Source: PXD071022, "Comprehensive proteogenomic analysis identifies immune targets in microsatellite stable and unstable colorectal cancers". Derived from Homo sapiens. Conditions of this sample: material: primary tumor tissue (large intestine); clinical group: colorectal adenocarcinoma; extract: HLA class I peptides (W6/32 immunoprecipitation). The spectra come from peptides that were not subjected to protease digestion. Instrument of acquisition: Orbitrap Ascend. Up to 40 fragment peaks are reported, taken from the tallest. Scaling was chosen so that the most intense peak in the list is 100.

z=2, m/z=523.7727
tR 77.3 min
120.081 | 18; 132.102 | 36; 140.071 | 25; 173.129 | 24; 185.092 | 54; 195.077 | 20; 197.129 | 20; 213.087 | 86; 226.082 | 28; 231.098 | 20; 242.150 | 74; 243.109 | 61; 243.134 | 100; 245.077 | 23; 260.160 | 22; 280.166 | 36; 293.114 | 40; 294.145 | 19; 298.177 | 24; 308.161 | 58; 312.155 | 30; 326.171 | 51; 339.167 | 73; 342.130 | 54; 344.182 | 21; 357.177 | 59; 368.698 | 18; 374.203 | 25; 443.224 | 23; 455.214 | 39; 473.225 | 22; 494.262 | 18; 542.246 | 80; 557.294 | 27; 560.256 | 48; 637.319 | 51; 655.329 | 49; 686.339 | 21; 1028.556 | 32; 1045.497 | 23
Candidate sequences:
  ETIESINQL (prob. 0.99)
Mods: none; Formula: C44H75N11O18; Theoretical neutral mass: 1045.5292 Da; Bond coverage: 7 of 8; Precursor neutral mass: 1045.531 Da
Marked peaks: 132.102 [y1], 260.160 [y2], 374.203 [y3], 231.098 [b2], 344.182 [b3], 473.225 [b4], 560.256 [b5], 242.150 [y2-H2O], 243.134 [y2-NH3], 357.177 [y3-NH3], 557.294 [y5-NH3], 686.339 [y6-NH3], 213.087 [b2-H2O], 326.171 [b3-H2O], 455.214 [b4-H2O], 542.246 [b5-H2O], 655.329 [b6-H2O], 243.109 [NQ internal], 443.224 [SINQ internal]